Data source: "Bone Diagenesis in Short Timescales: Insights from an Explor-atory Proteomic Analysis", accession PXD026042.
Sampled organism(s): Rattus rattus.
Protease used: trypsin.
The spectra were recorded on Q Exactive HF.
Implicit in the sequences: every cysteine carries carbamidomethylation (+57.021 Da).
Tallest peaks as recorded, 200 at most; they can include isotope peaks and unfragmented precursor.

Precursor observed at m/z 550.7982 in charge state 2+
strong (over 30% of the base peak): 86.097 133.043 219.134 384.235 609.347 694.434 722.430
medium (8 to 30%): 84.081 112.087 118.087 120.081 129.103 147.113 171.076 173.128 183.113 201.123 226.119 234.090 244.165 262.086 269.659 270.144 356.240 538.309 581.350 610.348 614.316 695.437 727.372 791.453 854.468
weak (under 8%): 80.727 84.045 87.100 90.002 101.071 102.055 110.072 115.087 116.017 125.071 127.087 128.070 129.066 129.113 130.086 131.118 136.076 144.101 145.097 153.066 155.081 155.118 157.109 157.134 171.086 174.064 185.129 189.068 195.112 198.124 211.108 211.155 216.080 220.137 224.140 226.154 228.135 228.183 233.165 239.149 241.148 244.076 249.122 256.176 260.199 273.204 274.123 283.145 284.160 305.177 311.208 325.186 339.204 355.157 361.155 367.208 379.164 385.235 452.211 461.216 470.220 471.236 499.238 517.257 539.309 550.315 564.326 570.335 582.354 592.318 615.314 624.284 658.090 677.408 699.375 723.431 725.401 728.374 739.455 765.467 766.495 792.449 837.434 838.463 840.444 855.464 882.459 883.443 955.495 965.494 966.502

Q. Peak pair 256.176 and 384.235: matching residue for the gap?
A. Spacing 128.059 -> glutamine (Q), residue mass 128.059.

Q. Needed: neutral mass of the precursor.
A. Using (m/z − 1.00728) × 2, the mass is 1099.582 Da.

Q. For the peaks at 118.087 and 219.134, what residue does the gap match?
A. The match is threonine (T): gap 101.047, residue mass 101.048.

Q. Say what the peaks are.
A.
ion	m/z
y1+ +V	118.087
y2+ +T	219.134
y3+ +C	379.164
b2+ +RV	256.176
b3+ +Q	384.235
b5+ +PG	538.309
b5++	269.659
b6+ +A	609.347
b6++	305.177
b7+ +L	722.430
b8+ +C	882.459
y2-H2O+	201.123
y3-H2O+	361.155
b2-NH3+	239.149
b3-NH3+	367.208
b6-NH3+	592.318
b9-H2O+	965.494
a1+	129.113
a2+	228.183
a3+	356.240
a6+	581.350
a7+	694.434
a8+	854.468
internal-PG-CO	127.087
internal-GA	129.066
internal-PG	155.081
internal-AL-CO	157.134
internal-AL	185.129
internal-QP-CO	198.124
internal-QP	226.119
internal-VQ	228.135
internal-CT-CO	234.090
internal-CT-H2O	244.076
internal-CT	262.086
internal-LC	274.123
internal-VQP	325.186
internal-PGAL	339.204
Imm-Q-NH3	84.045
Imm-L/I	86.097
Imm-Q	101.071
Imm-R-NH3	112.087
Imm-C(cam)	133.043
Imm-L/I iso1	87.100
y2+ iso1	220.137
b3+ iso1	385.235
b5+ iso1	539.309
a6+ iso1	582.354
b6+ iso1	610.348
a7+ iso1	695.437
b7+ iso1	723.431
a8+ iso1	855.464
b9-H2O+ iso1	966.502

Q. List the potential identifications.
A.
1. RVQPGALCTV - 99%

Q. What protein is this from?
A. Cathepsin G (Ctsg, P17977, Rattus norvegicus), residues 136 to 145.

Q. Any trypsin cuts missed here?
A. Yes, 1; the enzyme did not cut after R1.